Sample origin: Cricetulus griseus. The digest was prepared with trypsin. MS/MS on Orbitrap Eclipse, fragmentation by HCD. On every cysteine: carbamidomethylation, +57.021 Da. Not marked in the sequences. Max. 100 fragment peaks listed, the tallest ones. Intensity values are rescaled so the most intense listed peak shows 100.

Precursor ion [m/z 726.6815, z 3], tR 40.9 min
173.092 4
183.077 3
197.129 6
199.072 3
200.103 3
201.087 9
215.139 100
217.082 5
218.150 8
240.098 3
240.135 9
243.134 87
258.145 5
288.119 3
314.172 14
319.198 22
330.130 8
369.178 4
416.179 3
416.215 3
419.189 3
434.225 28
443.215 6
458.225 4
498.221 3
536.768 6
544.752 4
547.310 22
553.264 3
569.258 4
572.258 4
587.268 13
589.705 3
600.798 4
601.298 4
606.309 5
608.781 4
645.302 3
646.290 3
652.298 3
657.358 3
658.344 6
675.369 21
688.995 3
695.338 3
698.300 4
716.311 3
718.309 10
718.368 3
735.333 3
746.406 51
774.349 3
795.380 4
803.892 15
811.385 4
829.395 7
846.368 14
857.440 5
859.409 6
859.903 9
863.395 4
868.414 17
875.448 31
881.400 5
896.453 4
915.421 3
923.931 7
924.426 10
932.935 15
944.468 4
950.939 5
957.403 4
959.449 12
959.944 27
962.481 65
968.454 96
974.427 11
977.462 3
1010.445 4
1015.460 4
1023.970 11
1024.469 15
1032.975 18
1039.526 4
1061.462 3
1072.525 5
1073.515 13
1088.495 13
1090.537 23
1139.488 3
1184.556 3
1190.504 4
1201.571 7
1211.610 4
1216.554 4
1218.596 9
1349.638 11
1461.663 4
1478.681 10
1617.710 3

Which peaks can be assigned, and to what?
173.092 is int TA, 183.077 is int EA-H2O, 199.072 is int SE-H2O, 200.103 is int AQ, 201.087 is int EA, 215.139 is a2, 217.082 is int SE, 218.150 is y2, 240.135 is int EK-H2O, 243.134 is b2, 258.145 is int EK, 288.119 is int SEA, 314.172 is b3, 319.198 is y3, 330.130 is int EAE, 416.179 is int QSEA, 416.215 is y4-H2O, 434.225 is y4, 443.215 is b4, 458.225 is int AEEK, 536.768 is y10-H2O(2+), 544.752 is b9(2+), 547.310 is y5, 572.258 is b5, 600.798 is y11-H2O(2+), 601.298 is y11-H2O(2+) iso1, 608.781 is b10(2+), 652.298 is b11(2+), 657.358 is y6-H2O, 658.344 is y6-NH3, 675.369 is y6, 746.406 is y7, 795.380 is y14-NH3(2+), 803.892 is y14(2+), 811.385 is b7-H2O, 829.395 is b7, 857.440 is y8-H2O, 859.409 is y15-H2O(2+), 859.903 is y15-NH3(2+), 868.414 is y15(2+), 875.448 is y8, 923.931 is y16-H2O(2+), 924.426 is y16-NH3(2+), 932.935 is y16(2+), 944.468 is y9-H2O, 959.449 is y17-H2O(2+), 959.944 is y17-NH3(2+), 962.481 is y9, 968.454 is y17(2+), 1023.970 is y18-H2O(2+), 1024.469 is y18-NH3(2+), 1032.975 is y18(2+), 1072.525 is y10-H2O, 1073.515 is y10-NH3, 1088.495 is b9, 1090.537 is y10, 1201.571 is y11-NH3, 1216.554 is b10, 1218.596 is y11, 1349.638 is y12, 1461.663 is y13-NH3, 1478.681 is y13

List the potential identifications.
1) LEAEEKEMQQSEAQIDTAK (prob. 99%)
Probable second peptide in the scan: ADQEEDAYLRED [z=2] - 419.189 is y3, 695.338 is y5, 881.400 is y7, 1010.445 is y8, 1139.488 is y9